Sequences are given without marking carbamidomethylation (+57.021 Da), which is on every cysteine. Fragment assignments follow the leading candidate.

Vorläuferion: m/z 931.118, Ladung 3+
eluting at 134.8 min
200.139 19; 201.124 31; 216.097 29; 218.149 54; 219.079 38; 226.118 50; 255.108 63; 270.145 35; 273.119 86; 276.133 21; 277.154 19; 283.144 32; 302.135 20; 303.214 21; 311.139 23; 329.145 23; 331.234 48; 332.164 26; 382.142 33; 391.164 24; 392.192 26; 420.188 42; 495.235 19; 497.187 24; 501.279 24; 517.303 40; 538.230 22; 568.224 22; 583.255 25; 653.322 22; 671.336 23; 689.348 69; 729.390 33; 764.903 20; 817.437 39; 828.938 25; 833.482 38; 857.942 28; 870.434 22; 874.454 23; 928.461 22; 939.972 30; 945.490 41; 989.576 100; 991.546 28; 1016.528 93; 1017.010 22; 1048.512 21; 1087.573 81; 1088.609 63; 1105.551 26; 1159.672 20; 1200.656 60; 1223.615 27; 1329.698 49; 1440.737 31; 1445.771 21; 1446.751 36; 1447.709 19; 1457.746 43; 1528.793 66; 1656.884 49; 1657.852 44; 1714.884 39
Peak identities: y2 218.149, y3 331.234, y5 517.303, y7 689.348, y8 817.437, y9 945.490, y10 1016.528, y11 1087.573, y12 1200.656, y13 1329.698, y14 1457.746, y14(2+) 729.390, y15 1528.793, y15(2+) 764.903, y16 1714.884, y16(2+) 857.942, y19(2+) 1048.512, b3 273.119, b4 420.188, b5 583.255, y2-H2O 200.139, y2-NH3 201.124, y7-H2O 671.336, y9-NH3 928.461, y14-NH3 1440.737, b3-H2O 255.108, a4 392.192, SQ internal 216.097, AM[Oxidation] internal 219.079, QF internal 276.133, YL internal 277.154, FY-CO internal 283.144, FY internal 311.139, AQE internal 329.145, LAM[Oxidation] internal 332.164, AM[Oxidation]Y internal 382.142, M[Oxidation]YW internal 497.187, AM[Oxidation]YW internal 568.224
Putative IDs:
1) GSQFYLAM[Oxidation]YWAQELAAQKGDADLAK [99%]
Elemental formula: C126H187N31O39S
Monoisotopic mass: 2790.3323 Da
Matched intensity: 64%
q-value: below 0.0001
From protein: Isocitrate dehydrogenase [NADP] (icdA, Q1LGX5)
Species: Cupriavidus metallidurans
Measured neutral mass: 2790.332 Da

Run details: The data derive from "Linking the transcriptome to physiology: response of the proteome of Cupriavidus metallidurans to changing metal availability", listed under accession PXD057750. Sample species: Cupriavidus metallidurans CH34. Experimental condition: medium: Tris-buffered mineral salt medium with sodium gluconate. Digestion was done with trypsin. The measurements used Orbitrap Exploris 480 as the mass spectrometer and HCD for fragmentation.